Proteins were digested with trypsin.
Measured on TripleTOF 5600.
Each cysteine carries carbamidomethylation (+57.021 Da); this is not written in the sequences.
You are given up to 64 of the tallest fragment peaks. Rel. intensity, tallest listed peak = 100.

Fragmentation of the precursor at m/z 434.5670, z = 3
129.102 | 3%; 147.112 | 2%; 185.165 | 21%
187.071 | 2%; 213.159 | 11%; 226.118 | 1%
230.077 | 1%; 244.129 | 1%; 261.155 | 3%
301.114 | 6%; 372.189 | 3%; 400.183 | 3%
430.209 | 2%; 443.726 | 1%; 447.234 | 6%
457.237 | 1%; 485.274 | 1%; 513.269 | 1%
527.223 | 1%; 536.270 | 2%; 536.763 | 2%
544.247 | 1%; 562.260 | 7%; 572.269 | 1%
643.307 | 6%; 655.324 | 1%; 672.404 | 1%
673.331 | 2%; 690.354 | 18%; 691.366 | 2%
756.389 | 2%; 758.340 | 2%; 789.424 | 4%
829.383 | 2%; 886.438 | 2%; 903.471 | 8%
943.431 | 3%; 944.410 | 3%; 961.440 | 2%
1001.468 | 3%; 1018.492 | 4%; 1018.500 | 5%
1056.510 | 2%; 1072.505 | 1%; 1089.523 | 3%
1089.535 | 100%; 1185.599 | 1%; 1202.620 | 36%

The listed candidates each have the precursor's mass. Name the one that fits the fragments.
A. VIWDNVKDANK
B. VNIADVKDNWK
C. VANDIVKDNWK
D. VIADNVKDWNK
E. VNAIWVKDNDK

The answer is D, VIADNVKDWNK.

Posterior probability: 99%
Fragment annotation:
y1-H2O 129.102
y1 147.112
a2 185.165
AD internal 187.071
b2 213.159
DN internal 230.077
y2-NH3 244.129
y2 261.155
ADN internal 301.114
ADNV internal 400.183
y3-NH3 430.209
y7-NH3 2+ 443.726
y3 447.234
DNVK internal 457.237
a5 485.274
b5 513.269
y4-H2O 544.247
y4 562.260
y5-NH3 673.331
y5 690.354
y6 789.424
y7-NH3 886.438
y7 903.471
y8-NH3 1001.468
y8 1018.492
y9-NH3 1072.505
y9 1089.535
y10-NH3 1185.599
y10 1202.620